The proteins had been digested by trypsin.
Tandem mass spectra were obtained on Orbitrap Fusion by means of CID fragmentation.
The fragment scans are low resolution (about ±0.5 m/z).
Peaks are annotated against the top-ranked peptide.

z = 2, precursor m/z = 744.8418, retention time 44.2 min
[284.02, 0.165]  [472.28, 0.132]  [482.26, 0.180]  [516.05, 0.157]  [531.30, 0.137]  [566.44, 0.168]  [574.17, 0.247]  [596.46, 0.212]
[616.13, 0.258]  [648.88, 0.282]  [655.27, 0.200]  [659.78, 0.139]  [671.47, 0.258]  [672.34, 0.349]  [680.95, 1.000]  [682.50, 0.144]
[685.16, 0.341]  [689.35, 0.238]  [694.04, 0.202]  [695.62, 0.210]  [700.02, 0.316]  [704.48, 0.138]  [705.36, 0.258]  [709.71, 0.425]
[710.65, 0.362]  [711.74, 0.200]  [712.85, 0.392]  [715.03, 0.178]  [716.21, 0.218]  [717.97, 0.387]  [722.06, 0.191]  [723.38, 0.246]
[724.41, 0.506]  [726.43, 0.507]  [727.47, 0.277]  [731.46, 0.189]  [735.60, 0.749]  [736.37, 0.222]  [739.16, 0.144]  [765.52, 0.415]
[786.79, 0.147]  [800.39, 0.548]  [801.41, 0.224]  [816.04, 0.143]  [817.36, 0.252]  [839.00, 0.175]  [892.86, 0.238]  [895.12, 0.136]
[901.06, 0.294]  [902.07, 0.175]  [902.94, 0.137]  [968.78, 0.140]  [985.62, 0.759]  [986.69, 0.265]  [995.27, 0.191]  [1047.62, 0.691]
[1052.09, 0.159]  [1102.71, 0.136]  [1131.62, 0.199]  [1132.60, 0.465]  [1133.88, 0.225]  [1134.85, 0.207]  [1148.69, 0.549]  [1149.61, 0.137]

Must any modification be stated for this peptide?
Yes; oxidation on M9 and a heavy SILAC label on R14.

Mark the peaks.
482.26 y4 | 596.46 y5 +N | 800.39 y7 +GM(+15.99) | 985.62 y9 +GQ | 1148.69 y10 +Y | 680.95 y12²⁺ +PD | 709.71 y13²⁺ +G | 689.35 b7 | 1131.62 y10-NH3 | 671.47 b7-H2O | 735.60 prec-H2O²⁺ | 801.41 y7 iso1 | 986.69 y9 iso1 | 1149.61 y10 iso1

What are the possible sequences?
AGPDYGQGM(+15.99)NPISR(+10.01) (prob. 0.99)

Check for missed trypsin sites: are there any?
It has none.